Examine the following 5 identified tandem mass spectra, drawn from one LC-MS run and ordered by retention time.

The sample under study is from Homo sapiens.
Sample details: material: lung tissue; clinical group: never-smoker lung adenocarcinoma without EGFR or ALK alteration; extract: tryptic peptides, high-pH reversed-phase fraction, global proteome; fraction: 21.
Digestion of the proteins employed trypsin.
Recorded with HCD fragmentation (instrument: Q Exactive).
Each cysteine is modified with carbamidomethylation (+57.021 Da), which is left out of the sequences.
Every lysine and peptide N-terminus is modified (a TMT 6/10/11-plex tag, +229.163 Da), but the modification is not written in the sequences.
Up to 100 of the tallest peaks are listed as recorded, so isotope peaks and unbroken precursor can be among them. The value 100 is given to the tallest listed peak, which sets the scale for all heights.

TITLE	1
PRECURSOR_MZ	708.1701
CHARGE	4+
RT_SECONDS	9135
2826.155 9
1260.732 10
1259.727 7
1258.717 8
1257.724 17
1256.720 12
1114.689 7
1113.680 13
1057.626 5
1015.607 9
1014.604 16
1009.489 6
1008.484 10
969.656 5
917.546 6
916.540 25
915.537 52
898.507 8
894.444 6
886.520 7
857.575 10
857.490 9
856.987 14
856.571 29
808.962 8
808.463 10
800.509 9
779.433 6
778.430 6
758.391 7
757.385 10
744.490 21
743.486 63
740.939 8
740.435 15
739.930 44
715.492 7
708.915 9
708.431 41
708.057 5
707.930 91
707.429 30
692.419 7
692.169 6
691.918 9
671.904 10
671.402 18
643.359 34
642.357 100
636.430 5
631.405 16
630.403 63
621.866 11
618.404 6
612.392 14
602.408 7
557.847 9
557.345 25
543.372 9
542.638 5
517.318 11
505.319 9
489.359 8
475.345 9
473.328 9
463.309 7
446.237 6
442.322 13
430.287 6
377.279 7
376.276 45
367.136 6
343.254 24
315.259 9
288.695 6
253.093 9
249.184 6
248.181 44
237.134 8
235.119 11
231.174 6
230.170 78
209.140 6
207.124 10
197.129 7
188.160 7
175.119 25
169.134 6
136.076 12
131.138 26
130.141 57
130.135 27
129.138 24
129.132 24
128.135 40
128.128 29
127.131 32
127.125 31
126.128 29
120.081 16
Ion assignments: 376.276 = y1; 505.319 = y2; 618.404 = y3; 1113.680 = y7; 557.345 = y7++; 621.866 = y8++; 671.402 = y9++; 739.930 = y10++; 808.463 = y11++; 856.987 = y12++; 343.254 = b1; 430.287 = b2; 517.318 = b3; 630.403 = b4; 743.486 = b5; 856.571 = b6; 969.656 = b7; 886.520 = y5-NH3; 612.392 = b4-H2O; 315.259 = a1; 602.408 = a4; 715.492 = a5; 691.918 = precursor-CH4SO++++; 230.170 = tag ion; 126.128 = tag reporter; 127.125 = tag reporter; 127.131 = tag reporter; 128.128 = tag reporter; 128.135 = tag reporter; 129.132 = tag reporter; 129.138 = tag reporter; 130.135 = tag reporter; 130.141 = tag reporter; 131.138 = tag reporter; 231.174 = tag ion iso1; 377.279 = y1 iso1; 557.847 = y7++ iso1; 631.405 = b4 iso1; 671.904 = y9++ iso1; 692.169 = precursor-CH4SO++++ iso1; 692.419 = precursor-CH4SO++++ iso2; 740.435 = y10++ iso1; 740.939 = y10++ iso2; 744.490 = b5 iso1; 808.962 = y11++ iso1; 857.490 = y12++ iso1; 857.575 = b6 iso1; 1114.689 = y7 iso1
Top candidate: LSSLIILM[+15.9949]PHHVEPLERLEK via the M+1 peak
Est. probability: 99%
Explained intensity: 55%; Bonds covered: 16 of 19; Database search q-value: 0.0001

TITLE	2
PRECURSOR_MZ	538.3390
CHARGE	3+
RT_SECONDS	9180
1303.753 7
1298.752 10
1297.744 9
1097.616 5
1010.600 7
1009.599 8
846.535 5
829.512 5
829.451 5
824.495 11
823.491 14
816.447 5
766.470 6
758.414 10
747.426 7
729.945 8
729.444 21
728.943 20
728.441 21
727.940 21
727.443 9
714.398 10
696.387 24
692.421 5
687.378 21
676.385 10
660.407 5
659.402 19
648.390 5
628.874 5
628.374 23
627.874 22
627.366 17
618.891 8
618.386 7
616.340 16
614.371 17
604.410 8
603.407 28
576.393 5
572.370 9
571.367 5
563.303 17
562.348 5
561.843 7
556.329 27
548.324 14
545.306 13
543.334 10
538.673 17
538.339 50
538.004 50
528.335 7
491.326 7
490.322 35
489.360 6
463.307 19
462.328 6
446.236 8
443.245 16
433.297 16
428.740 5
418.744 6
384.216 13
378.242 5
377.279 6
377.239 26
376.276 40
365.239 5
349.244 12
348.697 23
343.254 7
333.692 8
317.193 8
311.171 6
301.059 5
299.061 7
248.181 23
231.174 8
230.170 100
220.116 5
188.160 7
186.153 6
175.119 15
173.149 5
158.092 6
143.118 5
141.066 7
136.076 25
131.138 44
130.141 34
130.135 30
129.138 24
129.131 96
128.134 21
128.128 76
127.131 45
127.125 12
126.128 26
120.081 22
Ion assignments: 376.276 = y1; 846.535 = y6; 1009.599 = y7; 561.843 = y8++; 618.386 = y9++; 377.239 = b1; 490.322 = b2; 603.407 = b3; 766.470 = b4; 823.491 = b5; 572.370 = y3-NH3; 659.402 = y4-NH3; 829.512 = y6-NH3; 349.244 = a1; 462.328 = a2; 538.004 = precursor+++; 120.081 = imm. F; 136.076 = imm. Y; 230.170 = tag ion; 126.128 = tag reporter; 127.125 = tag reporter; 127.131 = tag reporter; 128.128 = tag reporter; 128.134 = tag reporter; 129.131 = tag reporter; 129.138 = tag reporter; 130.135 = tag reporter; 130.141 = tag reporter; 131.138 = tag reporter; 231.174 = tag ion iso1; 377.279 = y1 iso1; 378.242 = b1 iso1; 491.326 = b2 iso1; 538.339 = precursor+++ iso1; 538.673 = precursor+++ iso2; 562.348 = y8++ iso1; 604.410 = b3 iso1; 618.891 = y9++ iso1; 660.407 = y4-NH3 iso1; 824.495 = b5 iso1; 1010.600 = y7 iso1
Top candidate: FLLYGLSGRK via the M+1 peak
Est. probability: 98%
Explained intensity: 59%; Bonds covered: 6 of 9; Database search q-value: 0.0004

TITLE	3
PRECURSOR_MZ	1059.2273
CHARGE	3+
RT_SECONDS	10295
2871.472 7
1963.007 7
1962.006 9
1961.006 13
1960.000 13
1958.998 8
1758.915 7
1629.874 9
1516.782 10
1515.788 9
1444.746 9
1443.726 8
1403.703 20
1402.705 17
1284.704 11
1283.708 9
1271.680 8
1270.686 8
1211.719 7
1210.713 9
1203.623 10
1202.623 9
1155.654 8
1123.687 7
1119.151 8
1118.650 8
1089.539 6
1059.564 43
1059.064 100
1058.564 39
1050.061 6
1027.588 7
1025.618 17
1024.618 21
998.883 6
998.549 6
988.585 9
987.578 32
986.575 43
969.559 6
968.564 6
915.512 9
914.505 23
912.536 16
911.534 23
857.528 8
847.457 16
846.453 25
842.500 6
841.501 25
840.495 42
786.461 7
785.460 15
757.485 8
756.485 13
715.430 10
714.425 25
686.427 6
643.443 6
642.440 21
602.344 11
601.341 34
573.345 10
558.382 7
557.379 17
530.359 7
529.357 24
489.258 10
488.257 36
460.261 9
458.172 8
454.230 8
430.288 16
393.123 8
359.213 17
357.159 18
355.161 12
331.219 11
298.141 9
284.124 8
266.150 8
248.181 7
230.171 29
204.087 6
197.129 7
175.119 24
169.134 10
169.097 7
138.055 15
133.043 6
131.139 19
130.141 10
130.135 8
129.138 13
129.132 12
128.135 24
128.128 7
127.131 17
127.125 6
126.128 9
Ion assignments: 175.119 = y1; 557.379 = y5; 686.427 = y6; 840.495 = y8; 911.534 = y9; 1024.618 = y10; 1123.687 = y11; 1210.713 = y12; 430.288 = b2; 529.357 = b3; 642.440 = b4; 756.485 = b5; 857.528 = b6; 986.575 = b7; 1283.708 = b10; 1516.782 = y14-NH3; 968.564 = b7-H2O; 284.124 = PGE internal; 298.141 = EPA internal; 355.161 = APGE internal; 357.159 = CPV internal; 454.230 = PGEAV internal; 458.172 = PAEC internal; 133.043 = imm. C(cam); 230.171 = tag ion; 126.128 = tag reporter; 127.125 = tag reporter; 127.131 = tag reporter; 128.128 = tag reporter; 128.135 = tag reporter; 129.132 = tag reporter; 129.138 = tag reporter; 130.135 = tag reporter; 130.141 = tag reporter; 131.139 = tag reporter; 530.359 = b3 iso1; 558.382 = y5 iso1; 643.443 = b4 iso1; 757.485 = b5 iso1; 841.501 = y8 iso1; 842.500 = y8 iso2; 912.536 = y9 iso1; 987.578 = b7 iso1; 988.585 = b7 iso2; 1025.618 = y10 iso1; 1211.719 = y12 iso1; 1284.704 = b10 iso1
Top candidate: SLVLNTEPAECPVCYSVLAPGEAVVLR via the M+3 peak
Est. probability: 99%
Explained intensity: 47%; Bonds covered: 15 of 26; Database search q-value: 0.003

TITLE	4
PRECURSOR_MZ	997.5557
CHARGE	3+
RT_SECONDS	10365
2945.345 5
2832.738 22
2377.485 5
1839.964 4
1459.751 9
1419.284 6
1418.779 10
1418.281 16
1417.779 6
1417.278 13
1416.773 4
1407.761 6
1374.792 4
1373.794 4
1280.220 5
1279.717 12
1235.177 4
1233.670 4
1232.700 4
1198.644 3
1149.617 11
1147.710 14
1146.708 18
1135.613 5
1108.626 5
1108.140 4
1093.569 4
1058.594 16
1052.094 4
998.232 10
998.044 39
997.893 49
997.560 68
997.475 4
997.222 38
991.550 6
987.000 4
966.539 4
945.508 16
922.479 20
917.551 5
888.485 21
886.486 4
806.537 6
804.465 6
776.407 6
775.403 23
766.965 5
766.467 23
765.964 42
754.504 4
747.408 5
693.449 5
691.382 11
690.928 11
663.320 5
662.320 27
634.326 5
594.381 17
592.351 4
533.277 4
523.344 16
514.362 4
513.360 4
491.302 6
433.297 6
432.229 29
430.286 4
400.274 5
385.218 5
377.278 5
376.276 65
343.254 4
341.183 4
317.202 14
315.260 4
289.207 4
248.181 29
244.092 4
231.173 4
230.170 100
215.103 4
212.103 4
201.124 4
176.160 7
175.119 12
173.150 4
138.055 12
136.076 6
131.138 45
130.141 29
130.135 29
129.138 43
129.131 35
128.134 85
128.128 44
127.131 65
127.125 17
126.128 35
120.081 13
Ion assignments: 376.276 = y1; 523.344 = y2; 594.381 = y3; 693.449 = y4; 806.537 = y5; 1146.708 = y9; 765.964 = y12++; 966.539 = y16++; 1108.140 = y19++; 1279.717 = y22++; 317.202 = b1; 432.229 = b2; 533.277 = b3; 662.320 = b4; 775.403 = b5; 888.485 = b6; 945.508 = b7; 1058.594 = b8; 1459.751 = b12; 922.479 = b15++; 1198.644 = b21++; 289.207 = a1; 634.326 = a4; 747.408 = a5; 991.550 = precursor-NH3+++; 997.222 = precursor+++; 201.124 = LS internal; 244.092 = QD internal; 341.183 = PGSV internal; 385.218 = DLR internal; 120.081 = imm. F; 230.170 = tag ion; 126.128 = tag reporter; 127.125 = tag reporter; 127.131 = tag reporter; 128.128 = tag reporter; 128.134 = tag reporter; 129.131 = tag reporter; 129.138 = tag reporter; 130.135 = tag reporter; 130.141 = tag reporter; 131.138 = tag reporter; 231.173 = tag ion iso1; 377.278 = y1 iso1; 663.320 = b4 iso1; 766.467 = y12++ iso1; 766.965 = y12++ iso2; 776.407 = b5 iso1; 997.560 = precursor+++ iso1; 997.893 = precursor+++ iso2; 998.232 = precursor+++ iso3; 1147.710 = y9 iso1; 1280.220 = y22++ iso1
Top candidate: SDTELLGLSAQDLRDPGSVIVAFK via the M+1 peak
Est. probability: 99%
Explained intensity: 77%; Bonds covered: 15 of 23; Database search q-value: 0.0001

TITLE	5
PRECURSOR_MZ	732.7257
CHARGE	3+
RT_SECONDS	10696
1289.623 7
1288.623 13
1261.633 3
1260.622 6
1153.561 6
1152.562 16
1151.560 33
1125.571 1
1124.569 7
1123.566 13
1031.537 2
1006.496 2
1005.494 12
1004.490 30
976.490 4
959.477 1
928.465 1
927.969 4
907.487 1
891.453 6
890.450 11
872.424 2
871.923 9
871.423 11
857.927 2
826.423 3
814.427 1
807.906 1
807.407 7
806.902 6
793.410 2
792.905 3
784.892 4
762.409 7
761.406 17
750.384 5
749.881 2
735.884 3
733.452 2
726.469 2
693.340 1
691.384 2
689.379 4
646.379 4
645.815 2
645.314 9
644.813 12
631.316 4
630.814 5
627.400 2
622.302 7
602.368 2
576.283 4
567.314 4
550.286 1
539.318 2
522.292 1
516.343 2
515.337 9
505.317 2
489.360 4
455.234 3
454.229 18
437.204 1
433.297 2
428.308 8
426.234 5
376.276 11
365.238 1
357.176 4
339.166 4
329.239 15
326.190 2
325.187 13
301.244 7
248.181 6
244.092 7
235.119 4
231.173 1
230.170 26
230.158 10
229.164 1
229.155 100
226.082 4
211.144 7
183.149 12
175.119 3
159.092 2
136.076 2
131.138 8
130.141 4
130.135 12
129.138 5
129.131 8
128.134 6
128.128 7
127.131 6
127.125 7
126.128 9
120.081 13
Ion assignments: 229.155 = y2; 329.239 = b1; 428.308 = b2; 515.337 = b3; 646.379 = b4; 761.406 = b5; 890.450 = b6; 1004.490 = b7; 1151.560 = b8; 1288.623 = b9; 644.813 = b9++; 693.340 = b10++; 749.881 = b11++; 806.902 = b12++; 871.423 = b13++; 927.969 = b14++; 211.144 = y2-H2O; 301.244 = a1; 976.490 = a7; 1123.566 = a8; 1260.622 = a9; 226.082 = EN-H2O internal; 235.119 = HP internal; 244.092 = EN internal; 325.187 = PLN internal; 339.166 = LNE-H2O internal; 357.176 = LNE internal; 454.229 = PLNE internal; 567.314 = PLNEL internal; 120.081 = imm. F; 230.170 = tag ion; 126.128 = tag reporter; 127.125 = tag reporter; 127.131 = tag reporter; 128.128 = tag reporter; 128.134 = tag reporter; 129.131 = tag reporter; 129.138 = tag reporter; 130.135 = tag reporter; 130.141 = tag reporter; 131.138 = tag reporter; 230.158 = y2 iso1; 231.173 = tag ion iso1; 326.190 = PLN internal iso1; 455.234 = PLNE internal iso1; 516.343 = b3 iso1; 645.314 = b9++ iso1; 645.815 = b9++ iso2; 762.409 = b5 iso1; 807.407 = b12++ iso1; 807.906 = b12++ iso2; 871.923 = b13++ iso1; 872.424 = b13++ iso2; 891.453 = b6 iso1; 928.465 = b14++ iso1; 1005.494 = b7 iso1; 1006.496 = b7 iso2; 1124.569 = a8 iso1; 1125.571 = a8 iso2; 1152.562 = b8 iso1; 1153.561 = b8 iso2; 1261.633 = a9 iso1; 1289.623 = b9 iso1
Top candidate: VVSMDENFHPLNELIPL
Est. probability: 99%
Explained intensity: 84%; Bonds covered: 15 of 16; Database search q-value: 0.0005